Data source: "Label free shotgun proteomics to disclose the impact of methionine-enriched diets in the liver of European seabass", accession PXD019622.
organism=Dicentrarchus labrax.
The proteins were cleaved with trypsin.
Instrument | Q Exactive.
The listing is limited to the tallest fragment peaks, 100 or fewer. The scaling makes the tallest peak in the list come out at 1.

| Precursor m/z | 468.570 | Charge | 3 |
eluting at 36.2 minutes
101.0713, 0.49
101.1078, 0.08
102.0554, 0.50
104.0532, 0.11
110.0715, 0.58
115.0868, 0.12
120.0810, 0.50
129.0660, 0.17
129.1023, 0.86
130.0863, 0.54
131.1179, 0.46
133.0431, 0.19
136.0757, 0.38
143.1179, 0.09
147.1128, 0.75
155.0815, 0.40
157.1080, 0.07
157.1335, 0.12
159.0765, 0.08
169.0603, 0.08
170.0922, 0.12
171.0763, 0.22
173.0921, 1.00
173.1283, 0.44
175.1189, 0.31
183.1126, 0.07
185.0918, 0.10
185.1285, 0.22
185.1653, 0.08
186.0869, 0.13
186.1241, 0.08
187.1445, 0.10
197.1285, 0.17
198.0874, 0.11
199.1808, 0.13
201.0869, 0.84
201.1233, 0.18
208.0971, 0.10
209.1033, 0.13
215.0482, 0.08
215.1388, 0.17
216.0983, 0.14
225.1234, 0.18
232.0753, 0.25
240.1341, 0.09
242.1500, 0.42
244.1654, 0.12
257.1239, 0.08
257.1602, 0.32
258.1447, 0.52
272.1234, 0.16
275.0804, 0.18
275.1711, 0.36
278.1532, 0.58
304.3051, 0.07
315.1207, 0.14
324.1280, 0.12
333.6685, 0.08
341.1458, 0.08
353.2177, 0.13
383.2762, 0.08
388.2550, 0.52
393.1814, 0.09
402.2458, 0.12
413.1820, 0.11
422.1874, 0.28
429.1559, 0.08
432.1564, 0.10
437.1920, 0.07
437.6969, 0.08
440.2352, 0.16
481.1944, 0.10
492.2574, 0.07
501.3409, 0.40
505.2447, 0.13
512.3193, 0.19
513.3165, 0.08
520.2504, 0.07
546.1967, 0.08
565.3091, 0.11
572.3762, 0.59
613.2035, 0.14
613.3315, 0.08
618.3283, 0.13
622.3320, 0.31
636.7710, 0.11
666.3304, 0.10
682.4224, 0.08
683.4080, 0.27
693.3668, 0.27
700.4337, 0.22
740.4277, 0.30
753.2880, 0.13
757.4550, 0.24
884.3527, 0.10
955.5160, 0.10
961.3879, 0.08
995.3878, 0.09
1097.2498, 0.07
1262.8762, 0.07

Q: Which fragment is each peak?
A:
  147.1128 y1
  275.1711 y2
  388.2550 y3
  501.3409 y4
  572.3762 y5
  700.4337 y6
  757.4550 y7
  201.0869 b2
  272.1234 b3
  432.1564 b4
  546.1967 b5
  129.1023 y1-H2O
  130.0863 y1-NH3
  257.1602 y2-H2O
  258.1447 y2-NH3
  683.4080 y6-NH3
  740.4277 y7-NH3
  955.5160 y9-NH3
  173.0921 a2
  257.1239 int(GQA)
  101.0713 imm Q
  101.1078 imm K
  102.0554 imm E
  133.0431 imm C(cam)

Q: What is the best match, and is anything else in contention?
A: AEAC(+57.02)NTGQALLQK
Match confidence: 99%
Close rivals: -

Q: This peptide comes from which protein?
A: DEP domain-containing protein (zgc:152951, A0A8C4DD34), residues 174 to 186.

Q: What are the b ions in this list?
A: b2, b3, b4 and b5.

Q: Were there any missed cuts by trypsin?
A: None present.

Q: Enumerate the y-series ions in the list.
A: y1, y2, y3, y4, y5, y6 and y7.